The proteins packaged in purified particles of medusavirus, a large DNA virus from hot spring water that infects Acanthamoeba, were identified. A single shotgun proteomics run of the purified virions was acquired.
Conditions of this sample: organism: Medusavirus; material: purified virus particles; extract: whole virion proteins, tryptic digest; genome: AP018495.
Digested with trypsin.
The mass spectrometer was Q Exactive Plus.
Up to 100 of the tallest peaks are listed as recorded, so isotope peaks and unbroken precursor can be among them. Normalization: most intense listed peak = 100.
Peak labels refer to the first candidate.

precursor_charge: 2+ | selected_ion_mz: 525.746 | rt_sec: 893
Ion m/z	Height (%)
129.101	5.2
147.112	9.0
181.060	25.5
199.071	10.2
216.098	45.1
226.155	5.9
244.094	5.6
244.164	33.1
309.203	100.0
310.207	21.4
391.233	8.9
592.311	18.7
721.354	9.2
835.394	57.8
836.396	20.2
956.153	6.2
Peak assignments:
147.112 → y1
244.164 → y2
391.233 → y3
592.311 → y5
721.354 → y6
835.394 → y7
216.098 → b2
129.101 → y1-H2O
226.155 → y2-H2O
199.071 → b2-NH3
244.094 → int NE
836.396 → y7 13C
Peptide call: SQNESNFPK (99%)
Elemental formula: C44H67N13O17; Share of listed intensity explained: 60%